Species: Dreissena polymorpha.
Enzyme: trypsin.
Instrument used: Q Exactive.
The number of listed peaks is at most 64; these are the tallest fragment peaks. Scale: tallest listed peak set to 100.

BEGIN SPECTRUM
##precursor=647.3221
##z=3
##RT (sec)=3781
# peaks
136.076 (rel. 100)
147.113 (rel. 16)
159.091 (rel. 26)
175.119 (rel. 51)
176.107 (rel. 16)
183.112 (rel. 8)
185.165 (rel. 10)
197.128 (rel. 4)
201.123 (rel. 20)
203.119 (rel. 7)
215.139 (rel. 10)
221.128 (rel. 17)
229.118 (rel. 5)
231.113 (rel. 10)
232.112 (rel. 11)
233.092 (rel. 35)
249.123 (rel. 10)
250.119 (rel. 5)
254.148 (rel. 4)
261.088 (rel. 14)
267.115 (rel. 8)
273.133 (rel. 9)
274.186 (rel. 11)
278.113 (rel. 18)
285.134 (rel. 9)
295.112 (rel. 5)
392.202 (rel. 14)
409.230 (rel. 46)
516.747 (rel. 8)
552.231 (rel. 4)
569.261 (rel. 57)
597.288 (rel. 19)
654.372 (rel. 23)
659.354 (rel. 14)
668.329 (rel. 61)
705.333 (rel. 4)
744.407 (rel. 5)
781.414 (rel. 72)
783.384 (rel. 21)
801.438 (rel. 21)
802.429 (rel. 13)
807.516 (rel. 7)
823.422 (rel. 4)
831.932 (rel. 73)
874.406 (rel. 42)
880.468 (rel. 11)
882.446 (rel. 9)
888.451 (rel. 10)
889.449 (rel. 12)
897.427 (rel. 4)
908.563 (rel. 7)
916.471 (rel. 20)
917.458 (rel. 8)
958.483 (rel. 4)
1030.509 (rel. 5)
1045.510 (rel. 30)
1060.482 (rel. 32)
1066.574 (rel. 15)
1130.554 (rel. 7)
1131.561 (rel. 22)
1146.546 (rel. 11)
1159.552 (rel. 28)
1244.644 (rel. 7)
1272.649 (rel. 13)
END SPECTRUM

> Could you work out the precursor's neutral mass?
1938.944 Da, i.e. (m/z − 1.00728) × 3.

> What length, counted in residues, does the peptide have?
15 amino acid residues.

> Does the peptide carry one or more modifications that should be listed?
Yes, specifically carbamidomethylation on C12.

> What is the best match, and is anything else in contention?
YNPLRDDWVLVC[Carbamidomethyl]PHR
Confidence in the match: very high

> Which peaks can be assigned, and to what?
Imm-Y 136.08
y13++ 831.93
y6+ 781.41
y5+ 668.33
y4+ 569.26
y1+ 175.12
y3+ 409.23
b7+ 874.41
b8+ 1060.48
b9+ 1159.55
Imm-W 159.09
a9+ 1131.56
b2+ 278.11
y3-NH3+ 392.20
b2-NH3+ 261.09
y4++ 285.13
a2+ 250.12
y13-NH3++ 823.42
y4-NH3+ 552.23

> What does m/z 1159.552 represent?
m/z 1159.552 = b9+; the first 9 residues (YNPLRDDWV), charge 1+.

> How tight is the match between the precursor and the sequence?
Calculated m/z: 647.3247; error: -4.0 ppm.

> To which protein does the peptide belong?
Galactose-1-phosphate uridylyltransferase (DPMN_111030, A0A9D4QNF8), residues 28 to 42.

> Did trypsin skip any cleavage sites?
The chain stayed uncut after R5, which makes 1.